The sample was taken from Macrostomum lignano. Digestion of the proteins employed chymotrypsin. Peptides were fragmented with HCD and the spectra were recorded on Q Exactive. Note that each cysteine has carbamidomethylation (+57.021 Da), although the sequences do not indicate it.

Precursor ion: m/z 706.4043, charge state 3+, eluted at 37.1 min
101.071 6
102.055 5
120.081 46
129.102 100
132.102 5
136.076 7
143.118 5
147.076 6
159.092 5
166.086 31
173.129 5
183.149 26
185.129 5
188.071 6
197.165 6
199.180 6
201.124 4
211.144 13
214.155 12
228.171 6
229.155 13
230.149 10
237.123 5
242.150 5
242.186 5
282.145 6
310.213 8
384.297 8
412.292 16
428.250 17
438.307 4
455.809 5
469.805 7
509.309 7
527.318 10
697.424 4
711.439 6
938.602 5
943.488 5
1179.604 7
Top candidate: KLAVPTTKVPIVKFENDAF
Estimated probability: 90%
Monoisotopic mass: 2116.1932 Da
Precursor mass error: -1.0 ppm
Share of listed intensity explained: 39%
Backbone bonds with an ion: 6 of 18
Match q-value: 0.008
Observed mass: 2116.191 Da
Order taken from the database: K1-L2, A3-V4, P5-T7, K8-V9, P10-D17
Peak assignments:
102.055: E immonium
120.081: F immonium
166.086: y1
237.123: y2
242.186: b2
310.213: internal VPI
384.297: a4
412.292: b4
428.250: internal PTTK
438.307: internal KVPI
469.805: b9^2
527.318: internal PTTKV
711.439: b7
938.602: b9
1179.604: y10